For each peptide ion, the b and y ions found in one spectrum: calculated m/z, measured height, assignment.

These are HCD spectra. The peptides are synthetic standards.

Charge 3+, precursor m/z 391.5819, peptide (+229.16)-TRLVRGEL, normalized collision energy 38
- 573.336 | 100 = y5
- 132.102 | 83 = y1
- 350.239 | 47 = b4++
- 300.705 | 41 = b3++
- 474.267 | 34 = y4
- 686.420 | 30 = y6
- 244.163 | 21 = b2++
- 699.471 | 13 = b4
- 456.801 | 11 = b6++
- 521.322 | 7 = b7++
- 600.403 | 7 = b3
- 318.166 | 4 = y3

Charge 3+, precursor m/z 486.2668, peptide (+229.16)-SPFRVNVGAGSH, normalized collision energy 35
- 156.077 | 100 = y1
- 651.362 | 53 = b11++
- 607.846 | 52 = b10++
- 579.335 | 20 = b9++
- 317.202 | 14 = b1
- 543.817 | 14 = b8++
- 243.109 | 11 = y2
- 428.189 | 9 = y5
- 359.216 | 7 = b4++
- 465.772 | 7 = b6++
- 300.130 | 5 = y3
- 561.323 | 5 = b3
- 570.799 | 5 = y11++
- 371.167 | 3 = y4
- 515.306 | 3 = b7++
- 527.257 | 3 = y6
- 641.300 | 3 = y7

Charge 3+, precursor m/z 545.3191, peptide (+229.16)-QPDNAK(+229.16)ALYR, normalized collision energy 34
- 532.824 | 100 = y7++
- 638.864 | 76 = y9++
- 358.229 | 39 = b1
- 570.308 | 35 = b3
- 648.887 | 30 = b8++
- 175.119 | 29 = y1
- 592.345 | 26 = b7++
- 730.419 | 22 = b9++
- 556.827 | 19 = b6++
- 522.303 | 4 = y4
- 590.338 | 3 = y8++
- 684.351 | 3 = b4
- 338.182 | 2 = y2
- 440.284 | 2 = y5++
- 475.803 | 2 = y6++
- 1276.721 | 2 = y9

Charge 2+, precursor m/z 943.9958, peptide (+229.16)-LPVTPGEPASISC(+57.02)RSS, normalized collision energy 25
- 343.254 | 100 = b1
- 772.872 | 24 = y15++
- 640.423 | 23 = b4
- 1544.737 | 17 = y15
- 964.452 | 16 = y9
- 923.540 | 14 = b7
- 1247.568 | 14 = y12
- 539.375 | 10 = b3
- 891.474 | 6 = b15++
- 847.958 | 5 = b14++
- 674.812 | 4 = y13++
- 624.288 | 3 = y12++
- 1348.616 | 3 = y13
- 596.246 | 2 = y5
- 440.307 | 1 = b2
- 796.362 | 1 = y7
- 1291.746 | 1 = b11

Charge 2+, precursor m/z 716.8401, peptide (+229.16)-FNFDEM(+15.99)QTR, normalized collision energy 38
- 175.119 | 100 = y1
- 753.377 | 89 = b4
- 377.239 | 56 = b1
- 491.282 | 43 = b2
- 882.419 | 41 = b5
- 404.225 | 23 = y3
- 276.167 | 21 = y2
- 638.350 | 19 = b3
- 680.303 | 8 = y5
- 551.261 | 4 = y4
- 1029.455 | 3 = b6
- 1056.442 | 2 = y8
- 1157.513 | 1 = b7

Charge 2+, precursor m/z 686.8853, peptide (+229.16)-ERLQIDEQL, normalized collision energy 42
- 492.787 | 100 = b6++
- 557.309 | 17 = b7++
- 984.568 | 16 = b6
- 378.732 | 15 = b4++
- 621.338 | 9 = b8++
- 628.398 | 8 = b3
- 756.457 | 7 = b4
- 132.102 | 6 = y1
- 359.213 | 5 = b1
- 515.314 | 4 = b2
- 1113.610 | 4 = b7
- 435.274 | 3 = b5++
- 260.160 | 2 = y2
- 869.541 | 2 = b5

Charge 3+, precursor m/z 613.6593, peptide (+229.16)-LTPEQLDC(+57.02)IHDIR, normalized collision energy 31
- 288.203 | 100 = y2
- 776.387 | 71 = b11++
- 928.431 | 65 = y7
- 670.397 | 61 = b4
- 444.302 | 60 = b2
- 798.456 | 60 = b5
- 540.289 | 45 = y4
- 813.404 | 32 = y6
- 1041.515 | 27 = y8
- 175.119 | 23 = y1
- 653.373 | 19 = y5
- 464.719 | 18 = y7++
- 1026.567 | 18 = b7
- 403.230 | 15 = y3
- 407.205 | 15 = y6++
- 270.648 | 14 = y4++
- 1186.598 | 12 = b8
- 521.261 | 11 = y8++
- 718.874 | 10 = b10++
- 343.254 | 9 = b1
- 911.540 | 9 = b6
- 1299.682 | 9 = b9
- 698.338 | 7 = y11++
- 1169.573 | 7 = y9
- 327.190 | 3 = y5++
- 832.929 | 3 = b12++

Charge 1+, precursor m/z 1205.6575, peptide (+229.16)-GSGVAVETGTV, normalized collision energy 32
- 601.351 | 100 = b5
- 829.462 | 76 = b7
- 700.419 | 74 = b6
- 530.314 | 63 = b4
- 930.509 | 27 = b8
- 431.245 | 21 = b3
- 987.531 | 17 = b9
- 1088.578 | 16 = b10
- 374.224 | 11 = b2
- 287.192 | 8 = b1
- 377.203 | 1 = y4

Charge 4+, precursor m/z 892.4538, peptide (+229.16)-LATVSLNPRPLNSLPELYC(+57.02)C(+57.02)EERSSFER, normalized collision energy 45
- 175.119 | 100 = y1
- 343.254 | 56 = b1
- 701.440 | 54 = b5
- 515.339 | 52 = b3
- 414.291 | 42 = b2
- 614.407 | 39 = b4
- 796.970 | 29 = b13++
- 625.294 | 28 = y5
- 928.567 | 25 = b7
- 753.454 | 15 = b12++
- 814.524 | 13 = b6
- 538.262 | 12 = y4
- 853.512 | 12 = b14++
- 966.559 | 12 = b16++
- 391.201 | 11 = y6++
- 455.723 | 11 = y7++
- 226.119 | 9 = y3++
- 451.230 | 8 = y3
- 591.364 | 8 = b9++
- 818.348 | 7 = y12++
- 931.396 | 7 = y14++
- 304.162 | 6 = y2
- 696.432 | 6 = b11++
- 1088.475 | 5 = y17++
- 1193.544 | 5 = y19++
- 680.274 | 3 = y10++
- 910.438 | 3 = y7
- 781.395 | 2 = y6